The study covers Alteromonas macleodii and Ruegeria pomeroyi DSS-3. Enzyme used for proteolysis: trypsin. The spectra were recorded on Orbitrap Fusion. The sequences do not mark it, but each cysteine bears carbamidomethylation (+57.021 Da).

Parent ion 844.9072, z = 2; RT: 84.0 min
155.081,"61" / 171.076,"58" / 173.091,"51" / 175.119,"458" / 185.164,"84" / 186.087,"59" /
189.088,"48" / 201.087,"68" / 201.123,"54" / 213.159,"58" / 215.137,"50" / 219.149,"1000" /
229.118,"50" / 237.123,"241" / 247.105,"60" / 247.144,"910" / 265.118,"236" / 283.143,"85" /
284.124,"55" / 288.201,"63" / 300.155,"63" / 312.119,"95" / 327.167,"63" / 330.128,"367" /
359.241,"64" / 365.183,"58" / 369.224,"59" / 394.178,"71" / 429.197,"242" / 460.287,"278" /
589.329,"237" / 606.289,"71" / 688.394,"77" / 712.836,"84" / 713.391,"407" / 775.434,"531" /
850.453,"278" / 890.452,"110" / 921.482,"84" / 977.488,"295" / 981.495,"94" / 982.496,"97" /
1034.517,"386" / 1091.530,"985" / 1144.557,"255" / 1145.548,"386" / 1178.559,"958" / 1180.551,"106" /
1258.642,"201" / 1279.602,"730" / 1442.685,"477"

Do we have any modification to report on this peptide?
No reportable modification.

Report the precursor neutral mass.
1687.800 Da, where the mass equals 2 times (m/z − 1.00728).

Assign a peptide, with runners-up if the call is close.
VFYTSGGSDSVETALR
Est. probability: 0.99
Other contenders: n/a

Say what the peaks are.
ion	m/z
y1	175.119
y2	288.201
y3	359.241
y4	460.287
y5	589.329
y6	688.394
y7	775.434
y8	890.452
y9	977.488
y10	1034.517
y11	1091.530
y12	1178.559
y13	1279.602
y14	1442.685
b2	247.144
y14-H2O^2	712.836
a2	219.149
TA-H2O internal	155.081
TS-H2O internal	171.076
TA internal	173.091
TS internal	189.088
VE-CO internal	201.123
VE internal	229.118
YT-CO internal	237.123
YT-H2O internal	247.105
YT internal	265.118
Likely co-fragmented peptide: EAEVIYMHPLVNDR, charge 2, m/z 843.42; its peaks: b2 201.087, b3 330.128, b4 429.197, y6 713.391, y7 850.453, y8 981.495, y9 1144.557